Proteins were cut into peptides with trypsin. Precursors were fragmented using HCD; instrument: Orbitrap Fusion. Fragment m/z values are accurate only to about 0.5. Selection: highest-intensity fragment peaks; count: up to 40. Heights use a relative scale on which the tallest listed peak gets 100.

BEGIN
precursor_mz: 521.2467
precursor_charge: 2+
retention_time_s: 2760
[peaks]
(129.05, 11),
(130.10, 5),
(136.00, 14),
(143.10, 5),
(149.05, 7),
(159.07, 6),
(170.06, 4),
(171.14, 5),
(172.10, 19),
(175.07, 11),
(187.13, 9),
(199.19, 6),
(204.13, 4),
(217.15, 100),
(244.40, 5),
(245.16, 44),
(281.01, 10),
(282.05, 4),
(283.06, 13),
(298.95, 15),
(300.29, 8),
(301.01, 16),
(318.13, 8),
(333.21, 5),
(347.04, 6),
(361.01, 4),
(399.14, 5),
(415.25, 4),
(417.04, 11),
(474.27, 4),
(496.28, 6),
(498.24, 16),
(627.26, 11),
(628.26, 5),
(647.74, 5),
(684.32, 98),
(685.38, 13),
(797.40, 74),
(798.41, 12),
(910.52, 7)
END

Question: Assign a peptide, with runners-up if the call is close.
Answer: MLIGEYC(cam)R
Probability correct: 99%
Could also be: none

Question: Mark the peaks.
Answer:
  175.07 y1 +R
  498.24 y3 +YC(cam)
  627.26 y4 +E
  684.32 y5 +G
  797.40 y6 +I
  399.14 y6++
  910.52 y7 +L
  245.16 b2 +ML
  415.25 b4 +IG
  318.13 y2-NH3
  217.15 a2
  136.00 imm. Y
  628.26 y4 iso1
  685.38 y5 iso1
  798.41 y6 iso1

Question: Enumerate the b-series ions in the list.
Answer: b2 and b4.

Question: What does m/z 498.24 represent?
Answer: m/z: 498.24 | Ion: y3 | Description: the last 3 residues (YCR), charge 1+